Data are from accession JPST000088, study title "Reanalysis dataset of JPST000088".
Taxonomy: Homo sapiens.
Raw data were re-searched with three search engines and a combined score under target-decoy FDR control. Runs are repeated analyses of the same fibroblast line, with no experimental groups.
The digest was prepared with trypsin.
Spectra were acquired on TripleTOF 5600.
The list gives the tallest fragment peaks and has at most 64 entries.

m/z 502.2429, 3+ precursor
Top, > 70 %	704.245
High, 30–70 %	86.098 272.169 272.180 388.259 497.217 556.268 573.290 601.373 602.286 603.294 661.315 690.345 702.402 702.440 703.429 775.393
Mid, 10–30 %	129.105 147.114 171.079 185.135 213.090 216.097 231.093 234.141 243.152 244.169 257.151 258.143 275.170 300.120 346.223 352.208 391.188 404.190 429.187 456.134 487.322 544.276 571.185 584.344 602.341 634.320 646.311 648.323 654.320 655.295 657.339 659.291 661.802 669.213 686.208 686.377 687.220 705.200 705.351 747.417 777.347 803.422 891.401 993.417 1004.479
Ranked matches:
* ETENDDVTNVIQK (near certain, 99%)
Modifications: none
Mass error: +1.1 ppm
Share of listed intensity explained: 30%
Backbone bonds with an ion: 8 of 12
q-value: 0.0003
Protein match: Importin-8 (IPO8, O15397)
Position in protein: 553-565
Precursor neutral mass: 1503.707 Da
Peak assignments: immonium L/I at 86.098, y1 at 147.114, b2-H2O at 213.090, y4++ at 244.169, y2-NH3 at 258.143, y2 at 275.170, y3 at 388.259, y4 at 487.322, y10++ at 573.290, y5-NH3 at 584.344, y5 at 601.373, b6-NH3 at 687.220, y6 at 702.402, b6 at 704.245